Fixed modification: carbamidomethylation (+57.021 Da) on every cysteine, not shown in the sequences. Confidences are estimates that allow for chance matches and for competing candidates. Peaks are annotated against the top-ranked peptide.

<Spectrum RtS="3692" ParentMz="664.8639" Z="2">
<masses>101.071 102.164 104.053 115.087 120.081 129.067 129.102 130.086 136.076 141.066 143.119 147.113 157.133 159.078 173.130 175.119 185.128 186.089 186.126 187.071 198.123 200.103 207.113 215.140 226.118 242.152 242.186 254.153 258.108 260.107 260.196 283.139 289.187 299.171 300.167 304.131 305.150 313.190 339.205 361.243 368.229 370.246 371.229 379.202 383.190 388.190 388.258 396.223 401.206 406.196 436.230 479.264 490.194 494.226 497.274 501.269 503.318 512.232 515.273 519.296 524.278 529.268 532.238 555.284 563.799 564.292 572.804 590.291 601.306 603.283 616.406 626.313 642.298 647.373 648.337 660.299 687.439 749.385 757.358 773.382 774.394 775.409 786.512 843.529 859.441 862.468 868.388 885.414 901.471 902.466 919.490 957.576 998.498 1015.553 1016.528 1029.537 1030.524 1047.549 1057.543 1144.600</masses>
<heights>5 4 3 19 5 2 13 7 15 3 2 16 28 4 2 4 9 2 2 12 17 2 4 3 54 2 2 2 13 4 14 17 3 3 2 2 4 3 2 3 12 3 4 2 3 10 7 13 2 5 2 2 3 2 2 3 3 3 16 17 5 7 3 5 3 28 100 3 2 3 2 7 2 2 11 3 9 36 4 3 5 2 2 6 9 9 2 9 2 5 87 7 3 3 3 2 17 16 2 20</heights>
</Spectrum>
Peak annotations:
101.071 → imm. Q
104.053 → imm. M
129.102 → y1-18
130.086 → y1-17
147.113 → y1
157.133 → a2
185.128 → b2
198.123 → int PQ-28
215.140 → int IT
226.118 → int PQ
242.186 → y2-18
260.107 → int MQ
260.196 → y2
283.139 → int PQG
299.171 → int QGI
339.205 → int LPQ
370.246 → y3-18
371.229 → y3-17
388.258 → y3
396.223 → int LPQG
490.194 → int TEMQ
497.274 → int PQGIT
515.273 → y9-18^2
519.296 → y4
524.278 → y9^2
563.799 → y10-18^2
564.292 → y10-17^2
572.804 → y10^2
626.313 → int PQGITE
648.337 → y5
749.385 → y6
862.468 → y7
901.471 → y8-18
902.466 → y8-17
919.490 → y8
1029.537 → y9-18
1030.524 → y9-17
1047.549 → y9
1144.600 → y10
Call: ALPQGITEMQLK (0.99)
Mods: none; Chemical formula: C58H101N15O18S; Monoisotopic mass: 1327.7170 Da; Error: -2.8 ppm; Matched intensity: 70%; Bond coverage: 10 of 11; From protein: Uncharacterized protein (PBR_1591, D8DVJ2); Protein positions: 13-24; Observed mass: 1327.713 Da; Order taken from the database: A1-L2

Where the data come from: Species of origin: Segatella baroniae B14. Recorded for this sample: strain: B14; material: cells; medium: M2-B. Protease for the digest: trypsin. Instrument: Q Exactive HF, HCD.